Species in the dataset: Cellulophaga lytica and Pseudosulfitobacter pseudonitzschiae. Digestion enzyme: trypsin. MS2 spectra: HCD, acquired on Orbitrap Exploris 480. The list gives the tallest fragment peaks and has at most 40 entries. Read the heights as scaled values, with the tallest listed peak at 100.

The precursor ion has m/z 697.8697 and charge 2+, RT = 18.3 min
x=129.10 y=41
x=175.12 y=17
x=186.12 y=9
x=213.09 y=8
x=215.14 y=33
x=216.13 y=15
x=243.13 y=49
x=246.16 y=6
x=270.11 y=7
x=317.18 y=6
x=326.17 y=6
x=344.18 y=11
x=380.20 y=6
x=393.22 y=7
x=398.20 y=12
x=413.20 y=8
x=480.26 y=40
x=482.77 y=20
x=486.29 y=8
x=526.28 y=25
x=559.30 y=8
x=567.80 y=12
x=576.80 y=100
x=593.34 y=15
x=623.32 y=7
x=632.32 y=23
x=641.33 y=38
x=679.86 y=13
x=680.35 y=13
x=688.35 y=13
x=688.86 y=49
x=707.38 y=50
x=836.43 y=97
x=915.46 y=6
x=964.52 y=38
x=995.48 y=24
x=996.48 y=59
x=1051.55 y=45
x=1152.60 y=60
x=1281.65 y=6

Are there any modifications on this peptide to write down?
No, none.

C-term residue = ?
R (arginine).

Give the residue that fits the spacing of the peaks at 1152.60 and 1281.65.
The two peaks differ by 129.05; this matches glutamate (E), residue mass 129.04.

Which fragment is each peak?
175.12: y1 +R
246.16: y2 +A
393.22: y3 +F
480.26: y4 +S
593.34: y5 +I
707.38: y6 +N
836.43: y7 +E
964.52: y8 +K
482.77: y8^2
1051.55: y9 +S
526.28: y9^2
1152.60: y10 +T
576.80: y10^2
1281.65: y11 +E
641.33: y11^2
243.13: b2 +LE
344.18: b3 +T
688.35: b6 +SKE
567.80: y10-H2O^2
632.32: y11-H2O^2
326.17: b3-H2O
413.20: b4-H2O
215.14: a2
688.86: p-H2O^2
216.13: internal-SK
317.18: internal-TSK

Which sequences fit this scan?
LETSKENISFAR
Match confidence: secure

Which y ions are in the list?
y1, y2, y3, y4, y5, y6, y7, y8, y9, y10 and y11.

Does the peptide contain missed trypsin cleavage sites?
After K5; 1 in total.

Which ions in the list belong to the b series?
b2, b3 and b6.